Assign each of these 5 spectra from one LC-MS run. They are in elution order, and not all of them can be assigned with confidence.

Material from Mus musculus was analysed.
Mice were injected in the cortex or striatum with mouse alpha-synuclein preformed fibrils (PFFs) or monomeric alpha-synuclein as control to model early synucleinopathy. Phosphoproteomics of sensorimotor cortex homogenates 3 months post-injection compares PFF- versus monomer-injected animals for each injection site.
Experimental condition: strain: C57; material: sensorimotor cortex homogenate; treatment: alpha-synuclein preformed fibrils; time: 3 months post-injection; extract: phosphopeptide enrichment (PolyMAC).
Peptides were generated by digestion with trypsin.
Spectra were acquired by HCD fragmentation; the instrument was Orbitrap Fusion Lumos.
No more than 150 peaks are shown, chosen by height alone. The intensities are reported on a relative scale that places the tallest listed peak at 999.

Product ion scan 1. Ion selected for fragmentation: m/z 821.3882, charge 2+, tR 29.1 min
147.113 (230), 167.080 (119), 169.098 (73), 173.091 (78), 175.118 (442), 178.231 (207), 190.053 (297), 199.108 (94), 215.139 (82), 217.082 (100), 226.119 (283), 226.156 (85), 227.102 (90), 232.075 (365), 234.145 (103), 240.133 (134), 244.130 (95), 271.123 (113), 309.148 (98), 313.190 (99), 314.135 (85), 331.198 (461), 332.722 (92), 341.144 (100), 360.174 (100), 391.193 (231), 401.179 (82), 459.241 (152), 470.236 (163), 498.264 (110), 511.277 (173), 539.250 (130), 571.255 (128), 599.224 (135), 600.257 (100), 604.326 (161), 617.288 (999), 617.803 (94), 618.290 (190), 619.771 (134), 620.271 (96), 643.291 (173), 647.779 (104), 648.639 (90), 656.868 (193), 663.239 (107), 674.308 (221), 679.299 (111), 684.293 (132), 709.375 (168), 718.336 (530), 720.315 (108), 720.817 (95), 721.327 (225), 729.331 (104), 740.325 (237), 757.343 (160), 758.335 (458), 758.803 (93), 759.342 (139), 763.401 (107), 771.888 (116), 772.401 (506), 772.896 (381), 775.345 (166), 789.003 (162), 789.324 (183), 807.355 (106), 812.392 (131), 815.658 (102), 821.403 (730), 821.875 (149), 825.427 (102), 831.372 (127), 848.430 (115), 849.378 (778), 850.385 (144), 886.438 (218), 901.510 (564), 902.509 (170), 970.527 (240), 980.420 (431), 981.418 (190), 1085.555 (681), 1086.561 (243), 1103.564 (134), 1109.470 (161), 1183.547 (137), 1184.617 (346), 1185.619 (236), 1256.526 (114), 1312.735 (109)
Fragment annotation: 175.118 y1, 901.510 y8, 1183.547 y10, 232.075 b2, 360.174 b3, 459.241 b4, 970.527 y9-H3PO4, 1085.555 y10-H3PO4, 1184.617 y11-H3PO4, 1312.735 y12-H3PO4, 656.868 y12-H3PO4 2+, 643.291 b6-H3PO4, 740.325 b7-H3PO4, 772.401 precursor-H3PO4 2+, 812.392 precursor-H2O 2+, 772.896 precursor-H3PO4 2+ isotope, 902.509 y8 isotope, 1086.561 y10-H3PO4 isotope, 1185.619 y11-H3PO4 isotope
Leading candidate: AC(cam)KVDS(ph)PTVNTTLR
How sure: 99%
PTMs: carbamidomethylation on C2 and phosphorylation on S6

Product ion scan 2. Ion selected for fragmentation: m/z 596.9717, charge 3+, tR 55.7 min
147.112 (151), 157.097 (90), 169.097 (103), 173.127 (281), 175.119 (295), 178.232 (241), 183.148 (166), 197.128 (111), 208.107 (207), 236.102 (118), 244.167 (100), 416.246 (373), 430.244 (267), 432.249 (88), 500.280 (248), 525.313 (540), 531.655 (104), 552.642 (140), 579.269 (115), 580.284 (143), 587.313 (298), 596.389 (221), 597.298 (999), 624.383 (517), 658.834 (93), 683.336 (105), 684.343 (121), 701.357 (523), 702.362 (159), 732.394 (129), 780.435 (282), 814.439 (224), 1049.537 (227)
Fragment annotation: 175.119 y1, 500.280 y4, 587.313 y5, 701.357 y6, 814.439 y7, 525.313 b5, 624.383 b6, 780.435 b8-H3PO4, 596.389 a6, 702.362 y6 isotope
Leading candidate: RIPSAVSS(ph)PLNSPLDR
How sure: 60%
Also possible: RIPSAVS(ph)SPLNSPLDR 40%
Too few site-determining ions to place the modification firmly.

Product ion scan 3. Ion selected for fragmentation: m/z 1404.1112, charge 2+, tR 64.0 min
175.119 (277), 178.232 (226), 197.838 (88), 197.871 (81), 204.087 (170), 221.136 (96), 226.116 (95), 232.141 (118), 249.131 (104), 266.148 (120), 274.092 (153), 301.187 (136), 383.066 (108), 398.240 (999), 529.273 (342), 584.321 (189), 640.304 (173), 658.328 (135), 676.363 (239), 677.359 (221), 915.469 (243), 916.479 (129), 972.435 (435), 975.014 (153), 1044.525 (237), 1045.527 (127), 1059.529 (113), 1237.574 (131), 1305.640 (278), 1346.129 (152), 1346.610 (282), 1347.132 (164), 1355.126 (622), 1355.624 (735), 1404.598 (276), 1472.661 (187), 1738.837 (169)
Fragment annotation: 301.187 y3, 398.240 y4, 584.321 y5, 915.469 y8, 1044.525 y9, 1472.661 y13, 658.328 b6, 972.435 b9, 226.116 b2-NH3, 640.304 b6-H2O, 1237.574 b12-H3PO4, 1355.126 precursor-H3PO4 2+, 916.479 y8 isotope, 1045.527 y9 isotope, 1355.624 precursor-H3PO4 2+ isotope
Leading candidate: NKDGKDQGEPVS(ph)PSEDEPFSWPGPK
How sure: 90%
PTMs: phosphorylation on S12

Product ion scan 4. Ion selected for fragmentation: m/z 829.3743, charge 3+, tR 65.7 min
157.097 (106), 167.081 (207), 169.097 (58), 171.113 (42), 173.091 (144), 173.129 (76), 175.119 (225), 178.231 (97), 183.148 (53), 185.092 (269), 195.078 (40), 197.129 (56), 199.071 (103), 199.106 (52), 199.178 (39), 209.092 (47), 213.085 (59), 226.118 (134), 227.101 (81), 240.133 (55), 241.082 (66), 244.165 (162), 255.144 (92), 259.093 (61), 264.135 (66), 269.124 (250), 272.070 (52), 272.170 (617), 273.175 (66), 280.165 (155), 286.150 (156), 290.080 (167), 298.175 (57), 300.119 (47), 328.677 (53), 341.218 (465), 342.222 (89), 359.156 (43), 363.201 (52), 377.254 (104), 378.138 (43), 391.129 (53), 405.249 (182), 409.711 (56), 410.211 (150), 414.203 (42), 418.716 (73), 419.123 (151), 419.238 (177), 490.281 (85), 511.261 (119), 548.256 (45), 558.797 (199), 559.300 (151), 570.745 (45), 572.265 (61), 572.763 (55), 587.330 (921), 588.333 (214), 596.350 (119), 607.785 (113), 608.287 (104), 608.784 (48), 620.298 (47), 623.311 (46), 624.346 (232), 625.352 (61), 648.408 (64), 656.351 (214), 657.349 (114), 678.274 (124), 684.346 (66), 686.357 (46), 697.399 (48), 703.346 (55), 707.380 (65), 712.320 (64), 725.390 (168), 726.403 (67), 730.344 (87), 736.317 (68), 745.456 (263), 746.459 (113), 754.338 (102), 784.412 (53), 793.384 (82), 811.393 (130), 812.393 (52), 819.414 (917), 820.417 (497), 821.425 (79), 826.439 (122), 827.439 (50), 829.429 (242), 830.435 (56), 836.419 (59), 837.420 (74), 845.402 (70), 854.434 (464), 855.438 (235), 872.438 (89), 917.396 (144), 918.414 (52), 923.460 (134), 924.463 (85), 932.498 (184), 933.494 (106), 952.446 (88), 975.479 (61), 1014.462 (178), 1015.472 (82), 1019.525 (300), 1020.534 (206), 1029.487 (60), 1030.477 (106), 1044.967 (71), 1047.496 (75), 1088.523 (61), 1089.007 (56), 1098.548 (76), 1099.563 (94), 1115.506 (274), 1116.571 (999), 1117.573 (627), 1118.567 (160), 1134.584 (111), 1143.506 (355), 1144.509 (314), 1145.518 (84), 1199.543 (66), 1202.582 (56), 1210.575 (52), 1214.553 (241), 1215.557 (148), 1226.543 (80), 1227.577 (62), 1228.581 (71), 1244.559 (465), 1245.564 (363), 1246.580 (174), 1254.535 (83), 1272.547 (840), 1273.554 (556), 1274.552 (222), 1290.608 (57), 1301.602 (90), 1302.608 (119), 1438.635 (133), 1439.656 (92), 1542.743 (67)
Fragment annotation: 175.119 y1, 272.170 y2, 419.238 y3, 490.281 y4, 587.330 y5, 754.338 y6, 917.396 y7, 1030.477 y8, 1214.553 y10, 607.785 y10 2+, 286.150 b2, 511.261 b4, 624.346 b5, 725.390 b6, 363.201 b6 2+, 854.434 b7, 1014.462 b8, 1143.506 b9, 572.265 b9 2+, 1272.547 b10, 255.144 y2-NH3, 656.351 y6-H3PO4, 736.317 y6-H2O, 328.677 y6-H3PO4 2+, 819.414 y7-H3PO4, 410.211 y7-H3PO4 2+, 932.498 y8-H3PO4, 1019.525 y9-H3PO4, 1116.571 y10-H3PO4, 558.797 y10-H3PO4 2+, 623.311 y11-H3PO4 2+, 269.124 b2-NH3, 707.380 b6-H2O, 836.419 b7-H2O, 837.420 b7-NH3, 418.716 b7-H2O 2+, 1254.535 b10-H2O, 1438.635 b12-H2O, 596.350 a5, 697.399 a6, 826.439 a7, 1115.506 a9, 1244.559 a10, 157.097 internal-PS-CO, 167.081 internal-PS-H2O, 169.097 internal-PA, 185.092 internal-PS, 199.106 internal-EP-CO, 209.092 internal-EP-H2O, 226.118 internal-PQ, 227.101 internal-EP, 241.082 internal-EE-H2O, 259.093 internal-EE, 272.070 internal-EC(cam)-H2O, 280.165 internal-PSI-H2O, 290.080 internal-EC(cam), 298.175 internal-PSI, 391.129 internal-TEC(cam), 419.123 internal-EC(cam)E, 273.175 y2 isotope, 559.300 y10-H3PO4 2+ isotope, 572.763 b9 2+ isotope, 588.333 y5 isotope, 608.287 y10 2+ isotope, 608.784 y10 2+ 2nd isotope, 625.352 b5 isotope, 657.349 y6-H3PO4 isotope, 820.417 y7-H3PO4 isotope, 821.425 y7-H3PO4 2nd isotope, 827.439 a7 isotope, 855.438 b7 isotope, 933.494 y8-H3PO4 isotope, 1015.472 b8 isotope, 1020.534 y9-H3PO4 isotope, 1117.573 y10-H3PO4 isotope, 1118.567 y10-H3PO4 2nd isotope, 1144.509 b9 isotope, 1145.518 b9 2nd isotope, 1215.557 y10 isotope, 1245.564 a10 isotope, 1273.554 b10 isotope, 1274.552 b10 2nd isotope
Leading candidate: ERPQLTEC(cam)EEPSIYS(ph)PAFPR
How sure: 99%
PTMs: carbamidomethylation on C8 and phosphorylation on S15

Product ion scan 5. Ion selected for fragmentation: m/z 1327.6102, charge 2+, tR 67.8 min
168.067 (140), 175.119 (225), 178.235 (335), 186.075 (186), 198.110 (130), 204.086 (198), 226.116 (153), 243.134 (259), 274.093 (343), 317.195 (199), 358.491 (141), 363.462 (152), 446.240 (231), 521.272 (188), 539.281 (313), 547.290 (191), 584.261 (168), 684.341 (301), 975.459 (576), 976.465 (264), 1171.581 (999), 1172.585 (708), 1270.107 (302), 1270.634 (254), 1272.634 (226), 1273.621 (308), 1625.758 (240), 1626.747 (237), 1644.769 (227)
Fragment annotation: 175.119 y1, 317.195 y3, 446.240 y4, 547.290 y5, 684.341 y6, 975.459 y9, 1171.581 y11, 1272.634 y12, 243.134 b2, 1644.769 y17-NH3, 539.281 b5-H3PO4, 976.465 y9 isotope, 1172.585 y11 isotope
Leading candidate: ELLNS(ph)LGGESSGGTTPVGSFHTEAAR
How sure: 25%
Also possible: ELLNSLGGES(ph)SGGTTPVGSFHTEAAR 25%; ELLNSLGGESS(ph)GGTTPVGSFHTEAAR 25%; ELLNSLGGESSGGT(ph)TPVGSFHTEAAR 10%
Too few site-determining ions to place the modification firmly.